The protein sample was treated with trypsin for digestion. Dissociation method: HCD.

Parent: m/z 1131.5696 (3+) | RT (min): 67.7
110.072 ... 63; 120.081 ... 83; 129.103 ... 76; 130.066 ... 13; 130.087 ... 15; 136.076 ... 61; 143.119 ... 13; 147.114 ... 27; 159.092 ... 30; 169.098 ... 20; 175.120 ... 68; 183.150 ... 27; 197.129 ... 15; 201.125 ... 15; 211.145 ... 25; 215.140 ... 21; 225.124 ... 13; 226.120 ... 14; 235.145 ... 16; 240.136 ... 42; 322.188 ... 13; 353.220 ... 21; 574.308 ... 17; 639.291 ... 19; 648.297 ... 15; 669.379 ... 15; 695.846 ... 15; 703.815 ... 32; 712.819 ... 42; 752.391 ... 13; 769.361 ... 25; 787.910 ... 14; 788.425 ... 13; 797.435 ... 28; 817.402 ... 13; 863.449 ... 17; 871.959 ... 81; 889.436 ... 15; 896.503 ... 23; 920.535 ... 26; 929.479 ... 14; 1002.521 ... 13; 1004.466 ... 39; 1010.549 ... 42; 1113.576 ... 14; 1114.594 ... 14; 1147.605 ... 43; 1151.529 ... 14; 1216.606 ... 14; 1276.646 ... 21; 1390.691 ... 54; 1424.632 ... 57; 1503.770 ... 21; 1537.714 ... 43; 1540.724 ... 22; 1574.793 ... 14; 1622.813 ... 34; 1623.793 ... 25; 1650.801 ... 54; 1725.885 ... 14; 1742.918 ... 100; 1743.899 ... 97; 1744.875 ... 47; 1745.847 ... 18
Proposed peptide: WRYPTANDFGSEIIPAAINEHNVQAYIFR (very high, 99%)
Mods: none | Calculated mass: 3391.6738 Da | Mass error: +3.9 ppm | Matched intensity: 70% | Cleavages seen: 18 of 28 | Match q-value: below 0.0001 | Neutral mass: 3391.687 Da
Identified fragments:
  110.072 immonium H
  120.081 immonium F
  136.076 immonium Y
  159.092 immonium W
  169.098 int. PA
  175.120 y1
  183.150 int. IP-CO
  211.145 int. IP
  240.136 int. PAA
  322.188 y2
  353.220 int. IPAA
  574.308 y9++
  639.291 b11-H2O++
  648.297 b11++
  669.379 y5
  695.846 y11++
  703.815 b12-H2O++
  712.819 b12++
  752.391 y12++
  769.361 b13++
  787.910 y13++
  797.435 y6
  863.449 y15-NH3++
  871.959 y15++
  889.436 b7
  896.503 y7
  1004.466 b8
  1010.549 y8
  1147.605 y9
  1151.529 b9
  1276.646 y10
  1390.691 y11
  1424.632 b12
  1503.770 y12
  1537.714 b13
  1622.813 a14
  1650.801 b14
  1725.885 y15-NH3
  1742.918 y15